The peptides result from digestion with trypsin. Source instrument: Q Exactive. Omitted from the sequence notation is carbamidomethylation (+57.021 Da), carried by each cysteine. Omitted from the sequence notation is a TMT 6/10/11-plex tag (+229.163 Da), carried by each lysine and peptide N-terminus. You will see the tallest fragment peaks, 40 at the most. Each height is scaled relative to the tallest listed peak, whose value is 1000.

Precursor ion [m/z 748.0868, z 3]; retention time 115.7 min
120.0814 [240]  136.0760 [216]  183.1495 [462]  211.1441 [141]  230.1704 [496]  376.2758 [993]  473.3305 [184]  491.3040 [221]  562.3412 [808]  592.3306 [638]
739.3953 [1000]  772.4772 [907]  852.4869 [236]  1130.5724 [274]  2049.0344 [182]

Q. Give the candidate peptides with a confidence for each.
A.
* SFQFLYDVQLPIADK (99%)

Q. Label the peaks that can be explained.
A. 120.0814 F immonium, 136.0760 Y immonium, 183.1495 internal LP-CO, 211.1441 internal LP, 230.1704 cleaved tag, 376.2758 y1, 491.3040 y2, 562.3412 y3, 592.3306 b3, 739.3953 b4, 772.4772 y5, 852.4869 b5, 1130.5724 b7

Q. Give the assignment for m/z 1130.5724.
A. m/z 1130.5724 is due to b7, that is, the first 7 residues (SFQFLYD), charge 1+.

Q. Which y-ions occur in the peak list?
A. y1, y2, y3 and y5.

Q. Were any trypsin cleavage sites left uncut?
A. The peptide contains none.

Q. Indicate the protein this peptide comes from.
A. C-1-tetrahydrofolate synthase, cytoplasmic (mthfd1b, Q7ZVV5), residues 810 to 824.